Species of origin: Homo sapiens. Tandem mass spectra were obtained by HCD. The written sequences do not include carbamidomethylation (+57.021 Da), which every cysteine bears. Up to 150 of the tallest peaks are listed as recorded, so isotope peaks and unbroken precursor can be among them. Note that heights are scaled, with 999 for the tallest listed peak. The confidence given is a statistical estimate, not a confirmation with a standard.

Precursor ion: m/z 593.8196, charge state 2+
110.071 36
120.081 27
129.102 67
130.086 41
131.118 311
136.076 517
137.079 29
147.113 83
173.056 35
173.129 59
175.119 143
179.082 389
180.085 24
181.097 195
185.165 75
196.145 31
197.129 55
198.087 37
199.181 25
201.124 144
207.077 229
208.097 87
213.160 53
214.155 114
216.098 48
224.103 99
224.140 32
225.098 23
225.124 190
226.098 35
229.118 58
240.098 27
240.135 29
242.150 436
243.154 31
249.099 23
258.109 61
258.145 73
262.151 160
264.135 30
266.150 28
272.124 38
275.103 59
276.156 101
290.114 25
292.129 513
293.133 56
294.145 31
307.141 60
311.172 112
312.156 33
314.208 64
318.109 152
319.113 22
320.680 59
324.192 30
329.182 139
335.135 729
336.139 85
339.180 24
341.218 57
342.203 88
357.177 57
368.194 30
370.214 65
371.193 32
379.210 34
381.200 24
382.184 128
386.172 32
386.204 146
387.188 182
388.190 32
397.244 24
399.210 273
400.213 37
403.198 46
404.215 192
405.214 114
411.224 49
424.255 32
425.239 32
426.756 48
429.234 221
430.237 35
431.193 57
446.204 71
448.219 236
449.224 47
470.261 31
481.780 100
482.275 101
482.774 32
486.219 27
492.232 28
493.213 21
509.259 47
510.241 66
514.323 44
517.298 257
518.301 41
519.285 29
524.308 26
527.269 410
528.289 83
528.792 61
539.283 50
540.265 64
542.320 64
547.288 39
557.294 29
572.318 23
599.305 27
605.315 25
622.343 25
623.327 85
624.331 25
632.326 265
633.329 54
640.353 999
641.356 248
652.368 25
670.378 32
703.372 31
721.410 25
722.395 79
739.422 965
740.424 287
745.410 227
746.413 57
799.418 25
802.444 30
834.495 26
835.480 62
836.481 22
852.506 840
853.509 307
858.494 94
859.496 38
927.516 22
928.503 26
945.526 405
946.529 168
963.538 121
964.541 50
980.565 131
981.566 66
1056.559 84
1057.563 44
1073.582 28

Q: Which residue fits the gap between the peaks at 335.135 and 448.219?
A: Subtraction gives 113.084, which matches the residue mass of leucine or isoleucine (L/I) (113.084).

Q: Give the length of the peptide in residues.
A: Residues: 9.

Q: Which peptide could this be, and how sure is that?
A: [+43.0058]-YQLVLQHSR [almost certain]

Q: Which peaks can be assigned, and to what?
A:
m/z 110.071: immonium H
m/z 136.076: immonium Y
m/z 137.079: immonium Y 13C
m/z 175.119: y1
m/z 179.082: a1
m/z 180.085: a1 13C
m/z 185.165: internal LV-CO
m/z 207.077: b1
m/z 213.160: internal LV
m/z 214.155: internal QL-CO
m/z 225.098: internal HS
m/z 242.150: internal QL
m/z 243.154: internal QL 13C
m/z 262.151: y2
m/z 264.135: y4^2
m/z 307.141: a2
m/z 318.109: b2-NH3
m/z 319.113: b2-NH3 13C
m/z 320.680: y5^2
m/z 335.135: b2
m/z 336.139: b2 13C
m/z 341.218: internal QLV
m/z 370.214: y6^2
m/z 379.210: internal LQH
m/z 381.200: y3-H2O
m/z 382.184: y3-NH3
m/z 399.210: y3
m/z 400.213: y3 13C
m/z 426.756: y7^2
m/z 431.193: b3-NH3
m/z 448.219: b3
m/z 449.224: b3 13C
m/z 481.780: y8-H2O^2
m/z 482.275: y8-NH3^2
m/z 482.774: y8-NH3^2 13C
m/z 509.259: y4-H2O
m/z 510.241: y4-NH3
m/z 527.269: y4
m/z 547.288: b4
m/z 622.343: y5-H2O
m/z 623.327: y5-NH3
m/z 624.331: y5-NH3 13C
m/z 640.353: y5
m/z 641.356: y5 13C
m/z 721.410: y6-H2O
m/z 722.395: y6-NH3
m/z 739.422: y6
m/z 740.424: y6 13C
m/z 834.495: y7-H2O
m/z 835.480: y7-NH3
m/z 836.481: y7-NH3 13C
m/z 852.506: y7
m/z 853.509: y7 13C
m/z 963.538: y8-NH3
m/z 964.541: y8-NH3 13C
m/z 980.565: y8
m/z 981.566: y8 13C

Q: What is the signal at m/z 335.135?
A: The annotation at m/z 335.135 is b2, which stands for the first 2 residues (YQ), charge 1+.

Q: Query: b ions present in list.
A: b1, b2, b3 and b4.